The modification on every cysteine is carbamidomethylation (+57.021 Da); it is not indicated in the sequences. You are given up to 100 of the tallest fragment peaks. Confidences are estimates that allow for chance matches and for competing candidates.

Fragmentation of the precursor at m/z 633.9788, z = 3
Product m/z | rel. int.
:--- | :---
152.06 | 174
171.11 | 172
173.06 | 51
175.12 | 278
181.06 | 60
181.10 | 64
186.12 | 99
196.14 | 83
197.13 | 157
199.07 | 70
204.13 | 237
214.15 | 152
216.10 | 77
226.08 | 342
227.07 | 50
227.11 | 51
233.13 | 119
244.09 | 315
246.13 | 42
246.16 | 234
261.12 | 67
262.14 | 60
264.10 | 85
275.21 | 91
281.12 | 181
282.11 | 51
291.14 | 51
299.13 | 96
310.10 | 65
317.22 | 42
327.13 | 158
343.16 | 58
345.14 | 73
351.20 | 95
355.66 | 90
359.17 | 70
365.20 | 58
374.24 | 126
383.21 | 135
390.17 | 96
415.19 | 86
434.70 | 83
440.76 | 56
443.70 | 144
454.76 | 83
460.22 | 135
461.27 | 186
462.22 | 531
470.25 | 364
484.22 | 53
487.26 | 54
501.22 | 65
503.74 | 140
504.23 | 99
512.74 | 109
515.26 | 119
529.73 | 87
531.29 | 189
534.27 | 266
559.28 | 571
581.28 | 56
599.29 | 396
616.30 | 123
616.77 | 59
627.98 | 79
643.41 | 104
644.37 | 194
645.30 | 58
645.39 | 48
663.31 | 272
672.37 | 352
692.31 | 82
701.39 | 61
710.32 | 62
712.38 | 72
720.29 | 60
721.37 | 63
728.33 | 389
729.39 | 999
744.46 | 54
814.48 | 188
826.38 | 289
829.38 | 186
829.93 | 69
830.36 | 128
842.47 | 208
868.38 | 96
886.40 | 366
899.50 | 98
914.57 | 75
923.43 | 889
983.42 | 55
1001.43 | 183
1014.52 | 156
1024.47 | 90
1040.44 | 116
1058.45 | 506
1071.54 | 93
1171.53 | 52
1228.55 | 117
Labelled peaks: y1+ +R 175.12, y2+ +A 246.16, y3+ +H 383.21, y4+ +S 470.25, y5+ +E 599.29, y6+ +E 728.33, y7+ +T 829.38, y7++ 415.19, y8+ +G 886.40, y8++ 443.70, y9+ +D 1001.43, y9++ 501.22, y10+ +G 1058.45, y10++ 529.73, y11+ +L 1171.53, y12+ +G 1228.55, b3+ +SRD 359.17, b4+ +T 460.22, b5+ +V 559.28, b6+ +I 672.37, b7+ +G 729.39, b7++ 365.20, b8+ +L 842.47, b9+ +G 899.50, b10+ +D 1014.52, b11+ +G 1071.54, y5-H2O+ 581.28, y5-H2O++ 291.14, y6-H2O+ 710.32, y6-H2O++ 355.66, y8-H2O+ 868.38, y8-H2O++ 434.70, y9-H2O+ 983.42, y10-H2O+ 1040.44, b2-NH3+ 227.11, a5+ 531.29, a6+ 644.37, a7+ 701.39, a8+ 814.48, int(IG) 171.11, int(GD) 173.06, int(GLGD) 343.16
Top candidate: SRDTVIGLGDGTEESHAR
Assignment confidence: 99%
Precursor mass error: +3.3 ppm; Explained intensity: 51%; Bond coverage: 15 of 17; From protein: Phenylacetic acid degradation protein PaaI (paaI, Q5LVE7); Location: 141-158; Protein's organism: Ruegeria pomeroyi
Another precursor seems to contribute: ENTPYECGLGK, charge 2, m/z 634.28; its peaks: y2+ 204.13, b2+ 244.09, b3+ 345.14, y4+ 374.24, y5+ 534.27, y6+ 663.31, y7+ 826.38, y8+ 923.43

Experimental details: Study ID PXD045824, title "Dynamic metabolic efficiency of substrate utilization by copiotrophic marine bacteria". Species listed for the study: Alteromonas macleodii and Ruegeria pomeroyi DSS-3. Sample details: strain: DSS-3; material: cells; medium: glucose + acetate. Cleaved with trypsin. The measurements were made on Orbitrap Fusion.